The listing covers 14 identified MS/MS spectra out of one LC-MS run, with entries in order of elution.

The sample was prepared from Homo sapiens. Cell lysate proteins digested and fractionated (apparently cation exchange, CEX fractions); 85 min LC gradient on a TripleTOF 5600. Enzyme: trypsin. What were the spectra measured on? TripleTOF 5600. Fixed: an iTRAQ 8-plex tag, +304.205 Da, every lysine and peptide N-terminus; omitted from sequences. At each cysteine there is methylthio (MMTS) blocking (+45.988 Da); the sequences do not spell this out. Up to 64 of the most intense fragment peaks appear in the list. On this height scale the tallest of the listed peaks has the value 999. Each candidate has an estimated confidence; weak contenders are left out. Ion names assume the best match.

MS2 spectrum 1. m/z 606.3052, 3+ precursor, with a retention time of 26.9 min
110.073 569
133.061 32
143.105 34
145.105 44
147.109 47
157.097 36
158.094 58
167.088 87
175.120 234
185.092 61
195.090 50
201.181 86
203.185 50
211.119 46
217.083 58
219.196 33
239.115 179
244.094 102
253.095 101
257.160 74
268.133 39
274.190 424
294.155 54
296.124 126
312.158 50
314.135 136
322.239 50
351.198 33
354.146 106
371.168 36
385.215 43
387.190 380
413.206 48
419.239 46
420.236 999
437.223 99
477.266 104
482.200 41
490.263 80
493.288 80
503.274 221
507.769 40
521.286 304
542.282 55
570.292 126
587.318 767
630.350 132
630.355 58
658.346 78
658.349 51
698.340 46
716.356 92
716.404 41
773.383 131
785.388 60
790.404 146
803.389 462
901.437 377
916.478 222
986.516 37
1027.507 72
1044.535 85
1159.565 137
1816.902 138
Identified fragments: 110.073 imm H, 157.097 int PS-CO, 158.094 y(1)-NH3, 175.120 y(1), 185.092 int PS, 211.119 int TH-CO, 217.083 int SE, 239.115 int TH, 244.094 int DQ, 253.095 int HD, 257.160 y(2)-NH3, 274.190 y(2), 294.155 y(5) 2+, 296.124 int SEP-H2O, 314.135 int SEP, 385.215 y(3)-H2O, 387.190 b(4) 2+, 413.206 int PSEV, 420.236 b(1), 482.200 int THDQ, 490.263 y(4), 493.288 a(2), 503.274 b(2)-H2O, 507.769 b(6) 2+, 521.286 b(2), 542.282 b(7)-H2O 2+, 570.292 y(5)-NH3, 587.318 y(5), 630.350 a(3), 658.346 b(3), 698.340 y(6)-H2O, 716.356 y(6), 773.383 b(4), 785.388 y(7)-H2O, 803.389 y(7), 901.437 b(5), 916.478 y(8), 1027.507 y(9)-NH3, 1044.535 y(9), 1159.565 y(10), 1816.902 precursor
Interpretation: DTHDQLSEPSEVR
Probability correct: 99%
Formula: C68[13C]7H121N22[15N]O29
Protein match: Plectin (PLEC, Q15149)

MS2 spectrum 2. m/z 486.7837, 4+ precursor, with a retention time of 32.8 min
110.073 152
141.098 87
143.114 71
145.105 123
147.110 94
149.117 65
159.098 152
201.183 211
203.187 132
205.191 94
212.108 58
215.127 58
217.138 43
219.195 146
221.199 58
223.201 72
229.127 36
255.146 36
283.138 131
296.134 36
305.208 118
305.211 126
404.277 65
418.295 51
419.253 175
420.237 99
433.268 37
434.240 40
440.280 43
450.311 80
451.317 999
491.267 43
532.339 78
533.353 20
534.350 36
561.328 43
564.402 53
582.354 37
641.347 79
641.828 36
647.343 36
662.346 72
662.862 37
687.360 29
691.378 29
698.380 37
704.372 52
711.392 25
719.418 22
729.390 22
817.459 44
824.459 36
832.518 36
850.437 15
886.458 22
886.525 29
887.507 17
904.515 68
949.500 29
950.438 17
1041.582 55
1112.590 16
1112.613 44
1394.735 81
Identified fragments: 110.073 imm H, 283.138 int APN, 296.134 int SHA, 305.211 whole tag, 419.253 b(1), 451.317 y(1), 532.339 b(2), 533.353 y(2)-NH3, 662.346 b(10) 2+, 687.360 b(4)-NH3, 698.380 y(11)-NH3 2+, 817.459 b(5), 832.518 y(5), 886.525 y(6)-NH3, 904.515 b(6), 1041.582 b(7), 1112.590 b(8), 1394.735 b(11)
Interpretation: NLDGISHAPNAVK
Probability correct: 99%
Formula: C71[13C]14H142N24[15N]2O25
Protein match: Gamma-glutamyl hydrolase (GGH, Q92820)

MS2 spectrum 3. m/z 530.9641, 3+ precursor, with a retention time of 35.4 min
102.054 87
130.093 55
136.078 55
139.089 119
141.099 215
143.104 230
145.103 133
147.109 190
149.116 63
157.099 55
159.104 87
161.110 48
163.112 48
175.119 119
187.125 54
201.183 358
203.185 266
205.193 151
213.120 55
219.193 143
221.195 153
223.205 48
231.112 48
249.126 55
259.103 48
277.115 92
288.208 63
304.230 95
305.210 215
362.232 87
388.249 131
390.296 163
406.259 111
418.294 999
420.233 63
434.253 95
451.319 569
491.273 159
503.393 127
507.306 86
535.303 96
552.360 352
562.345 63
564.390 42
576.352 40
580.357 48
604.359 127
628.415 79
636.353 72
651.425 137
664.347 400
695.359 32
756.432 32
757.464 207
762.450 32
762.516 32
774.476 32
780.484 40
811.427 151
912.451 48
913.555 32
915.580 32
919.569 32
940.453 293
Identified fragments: 102.054 imm E, 305.210 whole tag, 406.259 b(1), 451.319 y(1), 507.306 a(2), 535.303 b(2), 552.360 y(2), 636.353 a(3), 651.425 y(3), 664.347 b(3), 780.484 y(4), 811.427 b(4), 940.453 b(5)
Interpretation: TEEFEVTK
Probability correct: 99%
Formula: C57[13C]14H115N15[15N]2O23
Protein match: Myeloid-derived growth factor (MYDGF, Q969H8)

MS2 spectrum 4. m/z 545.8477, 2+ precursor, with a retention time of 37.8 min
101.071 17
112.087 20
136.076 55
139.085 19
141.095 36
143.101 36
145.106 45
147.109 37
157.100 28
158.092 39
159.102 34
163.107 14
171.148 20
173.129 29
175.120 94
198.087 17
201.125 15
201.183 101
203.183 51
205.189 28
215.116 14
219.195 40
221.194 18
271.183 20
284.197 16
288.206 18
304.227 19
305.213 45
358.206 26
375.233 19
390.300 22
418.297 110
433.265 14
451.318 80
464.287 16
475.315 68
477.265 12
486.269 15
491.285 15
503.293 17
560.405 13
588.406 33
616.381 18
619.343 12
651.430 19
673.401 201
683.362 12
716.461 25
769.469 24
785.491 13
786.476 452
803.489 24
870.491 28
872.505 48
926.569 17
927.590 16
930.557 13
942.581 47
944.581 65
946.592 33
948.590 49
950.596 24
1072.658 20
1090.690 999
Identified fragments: 101.071 imm Q, 112.087 imm R-NH3, 158.092 y(1)-NH3, 175.120 y(1), 288.206 y(2), 305.213 whole tag, 358.206 y(3)-NH3, 375.233 y(3), 390.300 a(1), 418.297 b(1), 475.315 b(2), 486.269 y(4)-NH3, 503.293 y(4), 560.405 a(3), 588.406 b(3), 616.381 y(5), 673.401 y(6), 716.461 b(4), 785.491 b(5)-H2O, 786.476 b(5)-NH3, 803.489 b(5), 1090.690 precursor
Interpretation: LGLQSLR
Probability correct: 99%
Formula: C41[13C]7H87N14[15N]O13
Protein match: ADP-ribosylation factor 4 (ARF4, P18085)

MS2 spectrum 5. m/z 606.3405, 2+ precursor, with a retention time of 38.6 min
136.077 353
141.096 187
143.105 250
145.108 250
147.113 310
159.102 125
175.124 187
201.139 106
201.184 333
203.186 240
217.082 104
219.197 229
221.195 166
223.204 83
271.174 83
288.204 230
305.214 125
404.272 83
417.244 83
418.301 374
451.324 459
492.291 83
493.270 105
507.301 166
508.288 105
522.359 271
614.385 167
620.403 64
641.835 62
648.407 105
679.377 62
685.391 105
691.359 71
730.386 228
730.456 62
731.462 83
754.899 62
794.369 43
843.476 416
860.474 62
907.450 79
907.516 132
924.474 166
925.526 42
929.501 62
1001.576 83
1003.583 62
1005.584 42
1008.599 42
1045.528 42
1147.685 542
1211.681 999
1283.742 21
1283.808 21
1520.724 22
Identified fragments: 271.174 y(2)-NH3, 288.204 y(2), 305.214 whole tag, 417.244 y(3), 418.301 b(1), 620.403 a(3), 648.407 b(3), 924.474 b(5), 1211.681 precursor
Interpretation: LMVM[Oxidation]EIR
Probability correct: 85%
Formula: C45[13C]7H94N13[15N]O14S2
Protein match: Proteasome activator complex subunit 1 (PSME1, Q06323)

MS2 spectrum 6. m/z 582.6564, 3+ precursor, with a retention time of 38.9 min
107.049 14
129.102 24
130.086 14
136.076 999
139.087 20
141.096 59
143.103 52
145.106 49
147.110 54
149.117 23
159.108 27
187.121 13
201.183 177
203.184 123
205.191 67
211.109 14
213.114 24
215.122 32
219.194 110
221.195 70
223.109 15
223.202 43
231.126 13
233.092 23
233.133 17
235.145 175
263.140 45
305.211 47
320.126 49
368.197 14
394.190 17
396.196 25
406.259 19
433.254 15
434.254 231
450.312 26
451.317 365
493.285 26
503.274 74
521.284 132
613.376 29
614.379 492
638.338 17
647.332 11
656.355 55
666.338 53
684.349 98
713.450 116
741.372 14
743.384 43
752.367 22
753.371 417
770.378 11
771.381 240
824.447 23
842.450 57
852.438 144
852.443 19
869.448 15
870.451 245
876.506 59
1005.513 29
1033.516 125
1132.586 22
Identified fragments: 136.076 imm Y, 235.145 int VY-CO, 263.140 int VY, 305.211 whole tag, 406.259 a(1), 434.254 b(1), 451.317 y(1), 503.274 b(2)-H2O, 521.284 b(2), 614.379 y(2), 656.355 a(3), 666.338 b(3)-H2O, 684.349 b(3), 713.450 y(3), 743.384 a(4), 753.371 b(4)-H2O, 771.381 b(4), 842.450 a(5), 852.438 b(5)-H2O, 870.451 b(5), 876.506 y(4), 1005.513 a(6), 1033.516 b(6), 1132.586 b(7)
Interpretation: ESYSVYVYK
Probability correct: 99%
Formula: C68[13C]14H124N16[15N]2O23

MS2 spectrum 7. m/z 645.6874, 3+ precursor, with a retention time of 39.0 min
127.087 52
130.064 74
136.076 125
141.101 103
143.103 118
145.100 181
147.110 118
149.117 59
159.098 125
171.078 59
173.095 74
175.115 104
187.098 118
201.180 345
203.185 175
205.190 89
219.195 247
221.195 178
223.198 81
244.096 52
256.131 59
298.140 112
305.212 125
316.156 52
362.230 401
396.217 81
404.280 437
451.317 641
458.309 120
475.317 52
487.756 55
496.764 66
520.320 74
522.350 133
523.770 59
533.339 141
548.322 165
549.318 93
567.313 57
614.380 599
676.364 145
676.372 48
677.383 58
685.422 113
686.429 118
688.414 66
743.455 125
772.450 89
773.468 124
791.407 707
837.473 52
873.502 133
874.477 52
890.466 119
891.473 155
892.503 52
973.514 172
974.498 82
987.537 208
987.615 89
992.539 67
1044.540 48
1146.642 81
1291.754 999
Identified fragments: 136.076 imm Y, 305.212 whole tag, 362.230 b(1), 451.317 y(1), 520.320 a(2), 548.322 b(2), 614.380 y(2), 676.372 b(3), 685.422 y(3), 772.450 y(4), 791.407 b(4), 873.502 y(5), 890.466 b(5), 973.514 b(6)-H2O, 974.498 b(6)-NH3, 1044.540 b(7)-H2O
Interpretation: GWQDVTATSAYK
Probability correct: 99%
Formula: C73[13C]14H135N21[15N]2O26
Protein match: Tumor protein D52 (TPD52, P55327)

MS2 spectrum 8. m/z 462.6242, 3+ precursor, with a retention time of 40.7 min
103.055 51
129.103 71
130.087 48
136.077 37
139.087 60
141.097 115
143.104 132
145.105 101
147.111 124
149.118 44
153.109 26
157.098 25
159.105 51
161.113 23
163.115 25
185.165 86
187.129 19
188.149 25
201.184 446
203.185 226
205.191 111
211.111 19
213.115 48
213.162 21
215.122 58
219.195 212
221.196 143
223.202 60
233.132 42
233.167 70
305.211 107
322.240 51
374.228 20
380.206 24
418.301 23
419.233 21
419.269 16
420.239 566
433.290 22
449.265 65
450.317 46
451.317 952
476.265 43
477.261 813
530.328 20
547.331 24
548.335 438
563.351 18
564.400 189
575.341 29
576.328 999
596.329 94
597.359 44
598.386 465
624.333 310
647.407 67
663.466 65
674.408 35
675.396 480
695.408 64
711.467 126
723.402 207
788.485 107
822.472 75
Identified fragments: 129.103 int GV-CO, 157.098 int GV, 305.211 whole tag, 420.239 b(1), 449.265 a(2), 451.317 y(1), 477.261 b(2), 548.335 a(3), 576.328 b(3), 598.386 y(2), 675.396 b(4), 711.467 y(3), 788.485 b(5)
Interpretation: DGVVLFK
Probability correct: 99%
Formula: C51[13C]14H108N14[15N]2O16
Protein match: Protein disulfide-isomerase (P4HB, P07237)

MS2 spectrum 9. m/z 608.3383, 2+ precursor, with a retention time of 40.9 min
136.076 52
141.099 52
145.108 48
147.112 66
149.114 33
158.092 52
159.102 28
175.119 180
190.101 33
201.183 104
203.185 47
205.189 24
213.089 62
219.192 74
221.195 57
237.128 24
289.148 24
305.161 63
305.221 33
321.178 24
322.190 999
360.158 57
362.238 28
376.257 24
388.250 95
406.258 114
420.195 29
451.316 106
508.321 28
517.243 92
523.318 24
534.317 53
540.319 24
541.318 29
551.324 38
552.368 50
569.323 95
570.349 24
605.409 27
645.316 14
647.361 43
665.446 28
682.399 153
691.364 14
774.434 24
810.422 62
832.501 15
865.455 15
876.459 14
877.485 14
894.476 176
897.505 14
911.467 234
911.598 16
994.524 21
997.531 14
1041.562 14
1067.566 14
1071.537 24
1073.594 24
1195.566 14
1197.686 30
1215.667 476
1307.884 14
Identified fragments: 136.076 imm Y, 158.092 y(1)-NH3, 175.119 y(1), 213.089 int PD, 305.161 y(2)-NH3, 322.190 y(2), 360.158 int PDF, 406.258 b(1), 420.195 y(3)-NH3, 517.243 y(4)-NH3, 541.318 a(2), 551.324 b(2)-H2O, 569.323 b(2), 647.361 y(5), 682.399 b(3), 810.422 y(6), 894.476 b(5), 1041.562 b(6), 1215.667 precursor
Interpretation: TYLPDFR
Probability correct: 95%
Formula: C50[13C]7H86N13[15N]O15
Protein match: GDP-L-fucose synthase (GFUS, Q13630)

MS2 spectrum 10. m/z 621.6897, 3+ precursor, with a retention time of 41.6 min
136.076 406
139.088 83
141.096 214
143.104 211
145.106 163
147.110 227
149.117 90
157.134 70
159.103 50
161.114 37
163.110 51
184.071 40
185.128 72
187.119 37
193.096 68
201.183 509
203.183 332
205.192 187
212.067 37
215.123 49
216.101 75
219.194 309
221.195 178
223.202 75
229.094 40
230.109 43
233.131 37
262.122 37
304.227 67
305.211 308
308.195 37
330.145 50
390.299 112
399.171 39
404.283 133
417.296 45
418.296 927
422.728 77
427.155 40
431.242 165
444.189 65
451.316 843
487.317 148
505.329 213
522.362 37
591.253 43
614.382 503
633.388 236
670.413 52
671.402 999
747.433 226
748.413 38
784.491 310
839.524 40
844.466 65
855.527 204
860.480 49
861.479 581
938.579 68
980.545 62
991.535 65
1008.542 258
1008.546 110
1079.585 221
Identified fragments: 136.076 imm Y, 157.134 int AL-CO, 185.128 int AL, 229.094 int NN, 305.211 whole tag, 390.299 a(1), 418.296 b(1), 451.316 y(1), 487.317 b(2)-H2O, 505.329 b(2), 614.382 y(2), 633.388 b(3), 671.402 y(3), 747.433 b(4), 784.491 y(4), 855.527 y(5), 861.479 b(5), 980.545 a(6), 1008.542 b(6), 1079.585 b(7)
Interpretation: LSQNNFALGYK
Probability correct: 99%
Formula: C71[13C]14H135N21[15N]2O23
Protein match: Non-selective voltage-gated ion channel VDAC3 (VDAC3, Q9Y277)

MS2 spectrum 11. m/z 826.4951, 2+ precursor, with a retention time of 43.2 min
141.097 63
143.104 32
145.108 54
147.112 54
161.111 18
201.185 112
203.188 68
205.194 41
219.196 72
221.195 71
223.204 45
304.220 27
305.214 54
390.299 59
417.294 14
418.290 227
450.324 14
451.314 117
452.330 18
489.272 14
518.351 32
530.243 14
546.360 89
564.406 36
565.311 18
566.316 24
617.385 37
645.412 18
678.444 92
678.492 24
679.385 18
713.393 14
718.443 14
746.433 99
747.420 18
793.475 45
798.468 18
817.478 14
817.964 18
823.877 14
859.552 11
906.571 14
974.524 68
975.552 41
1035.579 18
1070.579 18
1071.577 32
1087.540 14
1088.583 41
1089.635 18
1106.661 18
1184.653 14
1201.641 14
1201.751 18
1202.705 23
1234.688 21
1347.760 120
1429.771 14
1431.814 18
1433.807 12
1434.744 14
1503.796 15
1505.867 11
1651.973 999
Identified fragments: 390.299 a(1), 418.290 b(1), 451.314 y(1), 518.351 a(2), 546.360 b(2), 564.406 y(2), 617.385 b(3), 678.444 y(3), 746.433 b(4), 793.475 y(4), 817.478 precursor-H2O 2+, 906.571 y(5), 1035.579 y(6), 1070.579 b(7)-H2O, 1071.577 b(7)-NH3, 1088.583 b(7), 1184.653 b(8)-NH3, 1234.688 y(8), 1651.973 precursor
Interpretation: LQAEIDNIK
Probability correct: 99%
Formula: C59[13C]14H126N18[15N]2O22
Protein match: Keratin, type II cytoskeletal 7 (KRT7, P08729)

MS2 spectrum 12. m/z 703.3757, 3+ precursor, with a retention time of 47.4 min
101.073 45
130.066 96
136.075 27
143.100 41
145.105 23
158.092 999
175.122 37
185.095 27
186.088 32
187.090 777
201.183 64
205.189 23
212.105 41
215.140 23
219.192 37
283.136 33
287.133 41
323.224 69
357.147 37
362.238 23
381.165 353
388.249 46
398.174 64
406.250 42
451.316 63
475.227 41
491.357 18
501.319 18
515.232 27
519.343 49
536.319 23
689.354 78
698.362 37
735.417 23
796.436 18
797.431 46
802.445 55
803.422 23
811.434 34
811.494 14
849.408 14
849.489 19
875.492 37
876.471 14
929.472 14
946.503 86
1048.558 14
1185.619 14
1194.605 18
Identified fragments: 158.092 y(1)-NH3, 175.122 y(1), 491.357 a(2), 519.343 b(2), 536.319 y(4), 735.417 y(6), 875.492 b(6), 929.472 y(8)-NH3, 946.503 y(8)
Interpretation: TLPGSDWTPNAQFITR
Probability correct: 90%
Formula: C88[13C]7H146N25[15N]O28
Protein match: Methionine--tRNA ligase, cytoplasmic (MARS1, P56192)

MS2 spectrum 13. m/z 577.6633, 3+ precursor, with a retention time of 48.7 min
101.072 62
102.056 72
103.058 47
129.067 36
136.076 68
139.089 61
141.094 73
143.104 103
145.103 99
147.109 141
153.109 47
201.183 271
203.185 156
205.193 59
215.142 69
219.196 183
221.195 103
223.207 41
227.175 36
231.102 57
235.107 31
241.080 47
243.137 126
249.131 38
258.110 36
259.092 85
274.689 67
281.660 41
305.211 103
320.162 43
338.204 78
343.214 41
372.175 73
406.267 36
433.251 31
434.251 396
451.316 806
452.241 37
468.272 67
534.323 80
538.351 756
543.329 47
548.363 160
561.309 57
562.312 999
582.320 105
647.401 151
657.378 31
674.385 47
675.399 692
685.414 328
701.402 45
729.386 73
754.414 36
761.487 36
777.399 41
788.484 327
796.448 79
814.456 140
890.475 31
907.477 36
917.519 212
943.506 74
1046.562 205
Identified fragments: 101.072 imm Q, 102.056 imm E, 227.175 int IL, 235.107 int FS, 241.080 int EE-H2O, 259.092 int EE, 305.211 whole tag, 343.214 y(3) 2+, 372.175 int LEE, 406.267 a(1), 434.251 b(1), 451.316 y(1), 534.323 a(2), 538.351 y(2), 562.312 b(2), 647.401 a(3), 657.378 b(3)-H2O, 675.399 b(3), 685.414 y(3), 788.484 b(4), 796.448 y(4)-H2O, 814.456 y(4), 917.519 b(5), 943.506 y(5), 1046.562 b(6)
Interpretation: EQILEEFSK
Probability correct: 99%
Formula: C64[13C]14H127N17[15N]2O24
Protein match: Heterogeneous nuclear ribonucleoprotein Q (SYNCRIP, O60506)

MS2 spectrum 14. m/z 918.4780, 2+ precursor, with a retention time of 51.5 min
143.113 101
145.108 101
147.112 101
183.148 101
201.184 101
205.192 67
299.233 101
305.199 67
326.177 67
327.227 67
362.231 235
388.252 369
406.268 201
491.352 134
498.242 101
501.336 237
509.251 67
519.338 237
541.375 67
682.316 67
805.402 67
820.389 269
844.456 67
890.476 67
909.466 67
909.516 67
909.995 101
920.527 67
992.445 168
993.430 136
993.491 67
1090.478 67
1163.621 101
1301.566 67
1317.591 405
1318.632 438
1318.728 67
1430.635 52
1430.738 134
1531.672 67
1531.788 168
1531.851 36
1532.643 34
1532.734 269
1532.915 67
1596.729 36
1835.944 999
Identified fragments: 406.268 b(1), 491.352 a(2), 501.336 b(2)-H2O, 519.338 b(2), 820.389 y(6), 909.466 precursor-H2O 2+, 992.445 y(8), 1163.621 b(8), 1317.591 y(11), 1835.944 precursor
Interpretation: TIPIDGDFFSYTR
Probability correct: 90%
Formula: C78[13C]7H126N19[15N]O25
Protein match: Aldehyde dehydrogenase, mitochondrial (ALDH2, P05091)